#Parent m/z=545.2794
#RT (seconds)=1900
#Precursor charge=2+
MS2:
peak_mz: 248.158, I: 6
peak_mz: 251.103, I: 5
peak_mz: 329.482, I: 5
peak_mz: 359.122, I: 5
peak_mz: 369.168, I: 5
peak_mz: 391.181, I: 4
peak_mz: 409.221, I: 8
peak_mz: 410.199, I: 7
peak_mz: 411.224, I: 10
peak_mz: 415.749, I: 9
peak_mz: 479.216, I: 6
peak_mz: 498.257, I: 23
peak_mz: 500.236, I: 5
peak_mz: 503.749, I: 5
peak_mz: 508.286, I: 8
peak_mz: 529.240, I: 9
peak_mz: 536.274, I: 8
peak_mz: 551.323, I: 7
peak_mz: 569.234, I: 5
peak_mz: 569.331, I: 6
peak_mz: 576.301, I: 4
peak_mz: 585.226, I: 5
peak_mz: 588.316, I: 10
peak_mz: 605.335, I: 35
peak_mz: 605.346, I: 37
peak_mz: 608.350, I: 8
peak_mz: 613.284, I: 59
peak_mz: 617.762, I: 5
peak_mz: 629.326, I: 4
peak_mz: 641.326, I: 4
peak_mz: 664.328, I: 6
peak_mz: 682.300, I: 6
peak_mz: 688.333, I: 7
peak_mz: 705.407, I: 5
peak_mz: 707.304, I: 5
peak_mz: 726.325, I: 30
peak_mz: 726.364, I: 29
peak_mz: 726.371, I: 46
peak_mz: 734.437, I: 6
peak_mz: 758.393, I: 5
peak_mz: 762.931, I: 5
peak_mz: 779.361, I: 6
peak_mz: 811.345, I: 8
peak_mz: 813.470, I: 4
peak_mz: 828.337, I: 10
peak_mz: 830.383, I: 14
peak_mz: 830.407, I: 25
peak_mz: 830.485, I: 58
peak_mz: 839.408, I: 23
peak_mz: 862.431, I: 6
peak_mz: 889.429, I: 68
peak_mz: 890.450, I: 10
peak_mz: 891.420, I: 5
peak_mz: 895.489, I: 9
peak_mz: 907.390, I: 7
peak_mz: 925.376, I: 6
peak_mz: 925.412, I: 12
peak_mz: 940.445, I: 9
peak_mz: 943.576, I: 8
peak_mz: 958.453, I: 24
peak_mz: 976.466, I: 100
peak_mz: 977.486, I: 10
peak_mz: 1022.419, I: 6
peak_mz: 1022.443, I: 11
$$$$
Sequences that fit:
- ISYLDSYTK, 0.99
Elemental formula: C50H76N10O17
Theoretical neutral mass: 1088.5390 Da
Precursor error: +4.8 ppm
Explained intensity: 37%
Backbone bonds with an ion: 7 of 8
Residues whose order the peaks leave open: T8-K9
Annotated peaks:
mz,ion
248.16,y2
411.22,y3
479.22,internal SYLD
498.26,y4
536.27,parent-H2O++
613.28,y5
726.36,y6
889.43,y7
958.45,y8-H2O
976.47,y8

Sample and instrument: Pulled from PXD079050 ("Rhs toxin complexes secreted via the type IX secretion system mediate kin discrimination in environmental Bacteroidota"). The sample is from Chryseobacterium nematophagum. The peptides come from proteins digested with trypsin. The data come from timsTOF HT.